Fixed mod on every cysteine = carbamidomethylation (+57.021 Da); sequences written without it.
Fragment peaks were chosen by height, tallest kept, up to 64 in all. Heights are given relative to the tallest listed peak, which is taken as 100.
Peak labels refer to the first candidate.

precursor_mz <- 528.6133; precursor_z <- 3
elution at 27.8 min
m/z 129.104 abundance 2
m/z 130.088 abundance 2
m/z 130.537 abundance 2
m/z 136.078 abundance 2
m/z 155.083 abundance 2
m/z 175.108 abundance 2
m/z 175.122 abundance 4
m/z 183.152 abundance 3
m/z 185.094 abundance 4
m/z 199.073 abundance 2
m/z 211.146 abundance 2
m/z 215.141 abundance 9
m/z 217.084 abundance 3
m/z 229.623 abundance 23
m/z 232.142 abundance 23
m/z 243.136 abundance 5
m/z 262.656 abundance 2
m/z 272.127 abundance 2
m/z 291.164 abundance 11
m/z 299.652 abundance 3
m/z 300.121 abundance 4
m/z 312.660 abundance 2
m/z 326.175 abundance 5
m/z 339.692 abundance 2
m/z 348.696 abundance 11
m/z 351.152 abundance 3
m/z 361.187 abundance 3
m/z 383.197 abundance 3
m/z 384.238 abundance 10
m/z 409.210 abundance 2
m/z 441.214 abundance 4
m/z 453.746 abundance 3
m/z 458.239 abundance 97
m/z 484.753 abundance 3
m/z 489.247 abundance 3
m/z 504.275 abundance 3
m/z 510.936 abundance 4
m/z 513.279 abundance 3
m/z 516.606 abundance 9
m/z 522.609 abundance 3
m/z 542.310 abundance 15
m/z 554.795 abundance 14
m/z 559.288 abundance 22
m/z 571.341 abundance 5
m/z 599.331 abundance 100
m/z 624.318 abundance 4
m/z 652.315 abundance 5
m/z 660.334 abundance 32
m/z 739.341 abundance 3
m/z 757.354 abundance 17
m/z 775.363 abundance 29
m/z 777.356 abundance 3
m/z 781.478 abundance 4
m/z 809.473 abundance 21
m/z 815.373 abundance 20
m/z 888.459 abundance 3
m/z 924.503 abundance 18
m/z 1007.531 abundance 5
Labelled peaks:
y1 +R	175.122
y2 +G	232.142
y3 +E	361.187
y4 +P	458.239
y4(2+)	229.623
y5 +T	559.288
y6 +T	660.334
y7 +D	775.363
y8 +L	888.459
b3 +RVQ	384.238
b5 +GT	542.310
b6 +G	599.331
b7(2+) +P	348.696
b8 +L	809.473
b9 +D	924.503
b10(2+) +T	513.279
y4-NH3	441.214
y7-H2O	757.354
b5-H2O(2+)	262.656
b6-H2O(2+)	291.164
b7-H2O(2+)	339.692
b9-H2O(2+)	453.746
b10-H2O	1007.531
b10-H2O(2+)	504.275
b11-H2O(2+)	554.795
a8	781.478
precursor-H2O(3+)	522.609
internal GP	155.083
internal PL-CO	183.152
internal DT-H2O	199.073
internal PL	211.146
internal DT	217.084
internal PLD	326.175
internal GPLD	383.197
Best match: RVQGTGPLDTTPEGR
Match probability: 0.99
Other contenders: none
PTMs: none
Elemental formula: C65H110N22O24
Intensity explained: 83%
Backbone bonds with an ion: 11 of 14
Protein: Cellular communication network factor 6 (CCN6, O95389)
Organism: Homo sapiens
Measured neutral mass: 1582.818 Da
Residues whose order the peaks leave open: R1-Q3, G4-T5

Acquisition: In terms of species, the sample is from Homo sapiens. Fragmentation was carried out by HCD.